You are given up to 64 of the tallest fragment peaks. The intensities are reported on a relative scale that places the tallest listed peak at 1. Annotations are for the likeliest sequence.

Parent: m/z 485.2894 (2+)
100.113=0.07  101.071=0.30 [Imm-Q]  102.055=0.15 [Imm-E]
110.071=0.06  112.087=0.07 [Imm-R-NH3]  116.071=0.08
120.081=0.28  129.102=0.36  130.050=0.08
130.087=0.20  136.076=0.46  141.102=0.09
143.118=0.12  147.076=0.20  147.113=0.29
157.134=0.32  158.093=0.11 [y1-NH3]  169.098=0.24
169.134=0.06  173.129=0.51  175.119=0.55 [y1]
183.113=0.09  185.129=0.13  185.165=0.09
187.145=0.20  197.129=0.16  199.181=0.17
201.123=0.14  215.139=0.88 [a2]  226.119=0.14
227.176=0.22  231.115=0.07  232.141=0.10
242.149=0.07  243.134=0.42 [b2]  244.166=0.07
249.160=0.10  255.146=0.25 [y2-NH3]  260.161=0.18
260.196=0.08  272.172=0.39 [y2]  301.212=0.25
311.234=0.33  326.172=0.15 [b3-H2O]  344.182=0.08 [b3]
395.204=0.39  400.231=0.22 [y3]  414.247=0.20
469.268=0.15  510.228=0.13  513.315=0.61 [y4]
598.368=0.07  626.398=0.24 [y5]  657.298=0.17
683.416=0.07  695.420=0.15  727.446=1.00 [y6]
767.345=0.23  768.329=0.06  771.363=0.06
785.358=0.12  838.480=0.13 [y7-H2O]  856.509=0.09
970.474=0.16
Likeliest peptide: LETLLQPR
Estimated confidence: confident
Calculated mass: 968.5655 Da
Intensity explained: 41%
Bonds covered: 6 of 7
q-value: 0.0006
Protein's organism: Homo sapiens
Stretches of unproven order: L1-E2

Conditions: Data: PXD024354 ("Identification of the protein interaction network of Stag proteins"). The sample was taken from Homo sapiens. Recorded for this sample: strain: HCT116 RAD21-mAID-mClover OsTIR1; material: chromatin-bound protein immunoprecipitate. Proteins were digested with trypsin. Measurements were performed with Q Exactive as the instrument. These are deconvoluted peaks, so an ion of higher charge, the precursor included, can appear at its 1+ m/z.